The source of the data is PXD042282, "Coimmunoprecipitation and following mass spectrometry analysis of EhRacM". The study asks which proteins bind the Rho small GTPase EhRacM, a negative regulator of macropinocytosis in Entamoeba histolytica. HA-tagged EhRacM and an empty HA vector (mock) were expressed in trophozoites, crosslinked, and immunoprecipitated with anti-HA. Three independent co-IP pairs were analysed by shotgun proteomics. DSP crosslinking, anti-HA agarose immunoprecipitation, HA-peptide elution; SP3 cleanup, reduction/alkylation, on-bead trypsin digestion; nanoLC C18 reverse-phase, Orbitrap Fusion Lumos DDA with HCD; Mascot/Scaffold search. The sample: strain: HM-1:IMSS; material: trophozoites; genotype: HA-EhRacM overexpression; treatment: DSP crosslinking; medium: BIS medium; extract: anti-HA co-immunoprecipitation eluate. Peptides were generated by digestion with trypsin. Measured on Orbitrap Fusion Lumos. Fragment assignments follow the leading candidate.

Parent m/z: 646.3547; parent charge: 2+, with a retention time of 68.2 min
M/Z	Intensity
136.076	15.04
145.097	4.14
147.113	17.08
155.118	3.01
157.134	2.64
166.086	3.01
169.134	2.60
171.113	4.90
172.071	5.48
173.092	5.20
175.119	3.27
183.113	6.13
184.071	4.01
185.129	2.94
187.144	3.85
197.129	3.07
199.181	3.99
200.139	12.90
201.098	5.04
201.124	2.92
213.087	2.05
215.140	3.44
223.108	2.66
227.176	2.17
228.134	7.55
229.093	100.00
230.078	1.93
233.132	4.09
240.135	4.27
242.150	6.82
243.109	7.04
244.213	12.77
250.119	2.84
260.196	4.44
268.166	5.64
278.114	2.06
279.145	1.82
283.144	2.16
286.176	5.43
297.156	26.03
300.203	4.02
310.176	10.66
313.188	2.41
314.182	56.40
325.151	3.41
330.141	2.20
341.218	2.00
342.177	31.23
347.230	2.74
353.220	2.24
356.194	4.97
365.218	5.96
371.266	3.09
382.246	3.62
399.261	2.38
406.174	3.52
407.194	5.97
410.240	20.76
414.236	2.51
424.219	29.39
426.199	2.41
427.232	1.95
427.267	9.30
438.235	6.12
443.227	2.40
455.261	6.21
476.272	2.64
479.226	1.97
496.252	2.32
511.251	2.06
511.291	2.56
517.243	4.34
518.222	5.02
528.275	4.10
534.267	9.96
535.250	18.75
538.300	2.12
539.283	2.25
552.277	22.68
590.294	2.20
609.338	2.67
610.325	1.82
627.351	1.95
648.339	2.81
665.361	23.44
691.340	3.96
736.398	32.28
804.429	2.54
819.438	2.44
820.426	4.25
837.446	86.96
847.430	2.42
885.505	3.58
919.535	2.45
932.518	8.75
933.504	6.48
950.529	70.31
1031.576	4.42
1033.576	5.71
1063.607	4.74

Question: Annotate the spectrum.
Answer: 147.113 y1, 310.176 y2, 424.219 y3, 552.277 y4, 665.361 y5, 736.398 y6, 837.446 y7, 950.529 y8, 1063.607 y9, 229.093 b3, 342.177 b4, 455.261 b5, 627.351 b7, 407.194 y3-NH3, 534.267 y4-H2O, 535.250 y4-NH3, 648.339 y5-NH3, 819.438 y7-H2O, 820.426 y7-NH3, 932.518 y8-H2O, 933.504 y8-NH3, 325.151 b4-NH3, 438.235 b5-NH3, 538.300 b6-H2O, 539.283 b6-NH3, 609.338 b7-H2O, 610.325 b7-NH3, 201.098 a3, 314.182 a4, 427.267 a5, 145.097 internal-TA-CO, 157.134 internal-AI-CO, 172.071 internal-GN, 173.092 internal-TA, 185.129 internal-AI, 187.144 internal-LT-CO, 197.129 internal-LT-H2O, 199.181 internal-IL-CO, 200.139 internal-NI-CO, 215.140 internal-LT, 227.176 internal-IL, 228.134 internal-NI, 242.150 internal-IQ, 243.109 internal-QN, 250.119 internal-NY-CO, 268.166 internal-LTA-H2O, 278.114 internal-NY, 286.176 internal-LTA, 313.188 internal-AIQ, 341.218 internal-NIL, 356.194 internal-IQN, 399.261 internal-ILTA, 406.174 internal-QNY, 414.236 internal-TAIQ, 427.232 internal-AIQN, 136.076 immonium Y

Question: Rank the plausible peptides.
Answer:
* GGNILTAIQNYK (99%)